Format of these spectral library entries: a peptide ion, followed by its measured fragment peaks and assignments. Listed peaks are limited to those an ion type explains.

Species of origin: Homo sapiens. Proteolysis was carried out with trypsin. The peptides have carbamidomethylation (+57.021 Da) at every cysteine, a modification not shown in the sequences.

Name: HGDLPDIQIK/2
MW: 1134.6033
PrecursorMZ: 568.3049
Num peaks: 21
242.185 8 y2-H2O
260.192 14 y2
292.102 4 b3-H2O
310.110 18 b3
374.685 4 b7++
388.247 16 y3
395.203 19 a4
423.195 50 b4
454.223 5 int. PDIQ
501.335 29 y4
559.296 12 precursor-H2O++
617.260 15 b6-H2O
635.273 100 b6
713.412 33 y6
720.359 11 a7
748.358 31 b7
826.499 13 y7
858.400 4 b8-H2O
876.415 22 b8
941.532 11 y8
998.543 28 y9
Confidence: confident, 99%